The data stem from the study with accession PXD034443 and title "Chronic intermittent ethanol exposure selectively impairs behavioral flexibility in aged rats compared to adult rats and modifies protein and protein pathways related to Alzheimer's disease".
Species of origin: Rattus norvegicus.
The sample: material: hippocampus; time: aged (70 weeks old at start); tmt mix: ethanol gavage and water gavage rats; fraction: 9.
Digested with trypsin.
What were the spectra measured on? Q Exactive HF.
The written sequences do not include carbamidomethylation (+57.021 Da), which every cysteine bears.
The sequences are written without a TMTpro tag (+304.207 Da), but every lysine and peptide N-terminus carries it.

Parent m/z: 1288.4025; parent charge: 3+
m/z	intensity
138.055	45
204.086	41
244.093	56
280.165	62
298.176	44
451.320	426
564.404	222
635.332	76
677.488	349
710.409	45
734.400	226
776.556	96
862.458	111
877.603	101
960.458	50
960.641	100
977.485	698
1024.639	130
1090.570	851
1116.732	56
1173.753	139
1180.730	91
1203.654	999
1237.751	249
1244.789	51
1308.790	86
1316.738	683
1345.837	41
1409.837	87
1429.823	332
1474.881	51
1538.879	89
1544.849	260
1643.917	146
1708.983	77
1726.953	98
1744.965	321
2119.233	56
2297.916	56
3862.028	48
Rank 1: SENVQDLLLLDVTPLSLGIETAGGVM[+15.9949]TVLIK
Assignment confidence: 0.99
PTMs: oxidation on M26; Theoretical neutral mass: 3862.1874 Da; Precursor error: -0.4 ppm; Neutral mass: 3862.186 Da; Residues whose order the peaks leave open: S1-N3, P14-L17, G18-I19, G24-V25
Fragment matches: b8 1203.65, b7 1090.57, b6 977.49, b9 1316.74, y1 451.32, y3 677.49, b10 1429.82, b13 1744.97, b11 1544.85, y9 1237.75, b4 734.40, y2 564.40, b12 1643.92, y9-CH4SO 1173.75, y6 1024.64, b5 862.46, y5 877.60, y6-CH4SO 960.64, b13-H2O 1726.95, y4 776.56, y8 1180.73, y12 1538.88, y11 1409.84, y10 1308.79, y14 1708.98, b3 635.33, internal VTP-H2O 280.17, y8-CH4SO 1116.73, y18 2119.23, internal EN 244.09, y12-CH4SO 1474.88, y10-CH4SO 1244.79, b6-NH3 960.46, internal VTP 298.18, y11-CH4SO 1345.84